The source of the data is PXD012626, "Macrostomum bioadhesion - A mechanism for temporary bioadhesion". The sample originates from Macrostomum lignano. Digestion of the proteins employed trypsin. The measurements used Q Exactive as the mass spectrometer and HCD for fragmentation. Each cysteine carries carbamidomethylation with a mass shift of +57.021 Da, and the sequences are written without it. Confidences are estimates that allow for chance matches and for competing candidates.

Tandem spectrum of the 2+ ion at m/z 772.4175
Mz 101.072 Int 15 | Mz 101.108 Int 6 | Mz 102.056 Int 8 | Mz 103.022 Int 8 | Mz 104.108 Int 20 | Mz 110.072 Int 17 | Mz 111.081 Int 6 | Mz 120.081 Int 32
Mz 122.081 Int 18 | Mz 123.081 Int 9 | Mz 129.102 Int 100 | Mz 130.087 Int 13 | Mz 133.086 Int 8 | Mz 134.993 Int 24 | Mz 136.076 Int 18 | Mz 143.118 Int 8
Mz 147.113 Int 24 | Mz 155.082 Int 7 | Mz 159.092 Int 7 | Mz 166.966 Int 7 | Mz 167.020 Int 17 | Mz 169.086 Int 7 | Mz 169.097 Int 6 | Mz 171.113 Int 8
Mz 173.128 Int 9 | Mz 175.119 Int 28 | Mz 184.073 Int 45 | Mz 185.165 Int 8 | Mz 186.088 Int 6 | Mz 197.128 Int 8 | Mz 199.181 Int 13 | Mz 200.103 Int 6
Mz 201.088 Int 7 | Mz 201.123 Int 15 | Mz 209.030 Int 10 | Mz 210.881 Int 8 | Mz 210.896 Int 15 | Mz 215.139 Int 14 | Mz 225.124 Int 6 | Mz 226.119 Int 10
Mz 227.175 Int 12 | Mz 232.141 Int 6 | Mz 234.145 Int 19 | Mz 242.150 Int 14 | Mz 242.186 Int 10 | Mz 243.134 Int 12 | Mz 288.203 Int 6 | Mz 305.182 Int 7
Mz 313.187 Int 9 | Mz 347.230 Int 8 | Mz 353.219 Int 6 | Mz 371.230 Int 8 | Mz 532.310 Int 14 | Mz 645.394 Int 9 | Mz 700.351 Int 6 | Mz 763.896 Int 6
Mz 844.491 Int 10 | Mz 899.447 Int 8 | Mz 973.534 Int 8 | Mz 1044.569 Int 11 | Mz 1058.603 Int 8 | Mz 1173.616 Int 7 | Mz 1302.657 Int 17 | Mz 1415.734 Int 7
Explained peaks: 147.113 is y1, 234.145 is y2, 347.230 is y3, 532.310 is y5, 645.394 is y6, 844.491 is y8, 973.534 is y9, 1044.569 is y10, 1173.616 is y11, 1302.657 is y12, 1415.734 is y13, 242.186 is b2, 371.230 is b3, 700.351 is b6, 899.447 is b8, 129.102 is y1-H2O, 130.087 is y1-NH3, 353.219 is b3-H2O, 101.108 is a1, 313.187 is AQL internal, 101.072 is immonium Q, 102.056 is immonium E
Proposed sequence: KLEEAEAQLGQLSK
Match confidence: confident, 99%
Modified residues: none | Formula: C66H114N18O24 | Mass error: -3.2 ppm | Share of listed intensity explained: 39% | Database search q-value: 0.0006 | Order taken from the database: A7-Q8, G10-Q11